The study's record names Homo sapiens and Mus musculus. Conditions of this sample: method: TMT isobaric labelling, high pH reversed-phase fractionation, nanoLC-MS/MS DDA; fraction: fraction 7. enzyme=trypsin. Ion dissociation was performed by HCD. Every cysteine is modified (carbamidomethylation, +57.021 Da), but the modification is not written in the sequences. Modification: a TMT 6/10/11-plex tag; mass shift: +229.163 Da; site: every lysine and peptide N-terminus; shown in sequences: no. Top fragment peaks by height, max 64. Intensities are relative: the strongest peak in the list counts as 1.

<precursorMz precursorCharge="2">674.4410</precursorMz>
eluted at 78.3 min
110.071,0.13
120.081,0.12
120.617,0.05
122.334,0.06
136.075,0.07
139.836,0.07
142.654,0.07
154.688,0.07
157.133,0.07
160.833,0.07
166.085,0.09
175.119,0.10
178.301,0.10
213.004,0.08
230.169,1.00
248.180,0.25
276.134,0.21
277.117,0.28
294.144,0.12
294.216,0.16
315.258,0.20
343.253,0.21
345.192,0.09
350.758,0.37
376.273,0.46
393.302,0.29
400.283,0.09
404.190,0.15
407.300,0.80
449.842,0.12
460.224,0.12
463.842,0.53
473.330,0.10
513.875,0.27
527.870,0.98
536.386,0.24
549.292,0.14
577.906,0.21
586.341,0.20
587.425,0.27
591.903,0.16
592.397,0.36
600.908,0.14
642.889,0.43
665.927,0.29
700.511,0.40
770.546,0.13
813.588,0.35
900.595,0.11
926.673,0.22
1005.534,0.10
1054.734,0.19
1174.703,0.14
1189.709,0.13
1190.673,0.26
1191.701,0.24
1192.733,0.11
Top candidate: KLILQQF - high
Formula: C59[13C]8H112N12[15N]2O14; Bonds covered: 6 of 6; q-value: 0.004; Protein: DNA replication licensing factor MCM2 (Mcm2, P97310); Protein positions: 898-904; Stretches of unproven order: none
Ions assigned:
166.085 → y1 +F
294.144 → y2 +Q
587.425 → b1 +K
700.511 → b2 +L
813.588 → b3 +I
926.673 → b4 +L
463.842 → b4++
1054.734 → b5 +Q
527.870 → b5++
591.903 → b6++ +Q
276.134 → y2-H2O
277.117 → y2-NH3
404.190 → y3-H2O
665.927 → prec-NH3++
120.081 → Imm-F
230.169 → tag ion